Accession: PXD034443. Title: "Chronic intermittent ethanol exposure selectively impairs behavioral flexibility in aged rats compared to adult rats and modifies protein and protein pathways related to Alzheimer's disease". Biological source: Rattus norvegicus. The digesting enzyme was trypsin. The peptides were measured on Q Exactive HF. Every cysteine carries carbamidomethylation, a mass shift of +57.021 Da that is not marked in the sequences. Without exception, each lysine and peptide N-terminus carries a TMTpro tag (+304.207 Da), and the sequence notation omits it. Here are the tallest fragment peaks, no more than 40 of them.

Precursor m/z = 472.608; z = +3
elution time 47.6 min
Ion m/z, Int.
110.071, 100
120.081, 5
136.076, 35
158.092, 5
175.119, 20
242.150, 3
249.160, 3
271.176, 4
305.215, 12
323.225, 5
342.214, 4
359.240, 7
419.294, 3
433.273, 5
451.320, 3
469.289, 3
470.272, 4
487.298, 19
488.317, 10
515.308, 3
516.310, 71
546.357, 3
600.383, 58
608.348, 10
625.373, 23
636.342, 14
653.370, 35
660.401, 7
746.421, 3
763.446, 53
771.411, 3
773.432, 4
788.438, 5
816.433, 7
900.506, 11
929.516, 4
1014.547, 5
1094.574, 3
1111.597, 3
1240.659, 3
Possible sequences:
1. PNHYLQALR (confidence 0.99)
Modified residues: only the fixed ones; Molecular formula: C58[13C]7H103N17[15N]2O16; Calculated mass: 1414.8006 Da; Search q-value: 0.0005; Taxon: Rattus norvegicus; Neutral mass: 1414.802 Da; Cleavage: one end was not made by the enzyme; Residues whose order the peaks leave open: A7-L8
Peak annotations: 110.071 -> imm(H); 136.076 -> imm(Y); 158.092 -> y1-NH3; 175.119 -> y1; 242.150 -> internal-LQ; 271.176 -> y2-NH3; 305.215 -> cleaved tag; 342.214 -> y3-NH3; 359.240 -> y3; 469.289 -> y4-H2O; 470.272 -> y4-NH3; 487.298 -> y4; 488.317 -> a2; 516.310 -> b2; 600.383 -> y5; 625.373 -> a3; 636.342 -> b3-NH3; 653.370 -> b3; 746.421 -> y6-NH3; 763.446 -> y6; 788.438 -> a4; 816.433 -> b4; 900.506 -> y7; 929.516 -> b5; 1014.547 -> y8